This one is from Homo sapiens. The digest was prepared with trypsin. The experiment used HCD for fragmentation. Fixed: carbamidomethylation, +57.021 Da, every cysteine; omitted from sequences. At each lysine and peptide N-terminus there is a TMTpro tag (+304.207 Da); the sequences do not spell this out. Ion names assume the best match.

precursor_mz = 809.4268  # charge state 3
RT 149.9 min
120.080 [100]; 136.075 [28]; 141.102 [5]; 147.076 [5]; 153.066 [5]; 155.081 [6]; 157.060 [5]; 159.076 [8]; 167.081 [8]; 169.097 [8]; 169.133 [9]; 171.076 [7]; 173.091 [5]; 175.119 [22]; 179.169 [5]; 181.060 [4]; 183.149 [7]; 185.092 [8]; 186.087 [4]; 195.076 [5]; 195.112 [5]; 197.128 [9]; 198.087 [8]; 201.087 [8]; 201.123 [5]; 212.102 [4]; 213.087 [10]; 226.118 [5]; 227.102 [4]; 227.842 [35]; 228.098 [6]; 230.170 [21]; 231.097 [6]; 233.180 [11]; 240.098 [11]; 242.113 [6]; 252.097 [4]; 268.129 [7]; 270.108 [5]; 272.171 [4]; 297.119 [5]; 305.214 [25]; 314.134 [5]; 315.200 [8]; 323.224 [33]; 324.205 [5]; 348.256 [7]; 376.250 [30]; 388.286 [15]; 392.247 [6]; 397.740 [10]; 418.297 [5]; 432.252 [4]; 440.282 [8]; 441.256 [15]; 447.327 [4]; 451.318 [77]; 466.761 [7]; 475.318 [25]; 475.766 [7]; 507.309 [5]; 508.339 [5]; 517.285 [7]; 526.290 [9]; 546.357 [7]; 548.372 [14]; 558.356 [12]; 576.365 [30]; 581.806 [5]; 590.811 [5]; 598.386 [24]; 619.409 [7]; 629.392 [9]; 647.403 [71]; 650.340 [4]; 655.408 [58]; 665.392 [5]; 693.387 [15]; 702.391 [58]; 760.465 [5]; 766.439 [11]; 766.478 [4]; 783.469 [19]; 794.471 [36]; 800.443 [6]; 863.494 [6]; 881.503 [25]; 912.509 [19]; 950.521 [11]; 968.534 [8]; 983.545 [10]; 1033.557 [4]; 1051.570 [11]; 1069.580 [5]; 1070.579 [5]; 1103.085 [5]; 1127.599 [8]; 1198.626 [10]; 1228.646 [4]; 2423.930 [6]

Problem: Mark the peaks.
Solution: 451.318: y1 +K; 598.386: y2 +F; 655.408: y3 +G; 783.469: y4 +Q; 912.509: y5 +E; 983.545: y6 +A; 1070.579: y7 +S; 1127.599: y8 +G; 1228.646: y9 +T; 376.250: b1 +A; 475.318: b2 +V; 576.365: b3 +T; 647.403: b4 +A; 794.471: b5 +F; 881.503: b6 +S; 968.534: b7 +S; 1069.580: b8 +T; 1198.626: b9 +E; 766.439: y4-NH3; 558.356: b3-H2O; 629.392: b4-H2O; 863.494: b6-H2O; 950.521: b7-H2O; 1051.570: b8-H2O; 348.256: a1; 447.327: a2; 548.372: a3; 619.409: a4; 766.478: a5; 155.081: TA-H2O internal; 159.076: TG internal; 173.091: TA internal; 186.087: QG internal; 201.087: AE internal; 201.123: VT internal; 213.087: TE-H2O internal; 231.097: TE internal; 120.080: immonium F; 305.214: cleaved tag

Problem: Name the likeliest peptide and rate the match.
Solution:
  AVTAFSSTETGSAEQGFK (99%)

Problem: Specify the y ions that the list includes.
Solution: y1, y2, y3, y4, y5, y6, y7, y8 and y9.

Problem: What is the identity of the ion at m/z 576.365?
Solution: m/z 576.365 = b3; the first 3 residues (AVT), charge 1+.

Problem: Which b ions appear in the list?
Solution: b1, b2, b3, b4, b5, b6, b7, b8 and b9.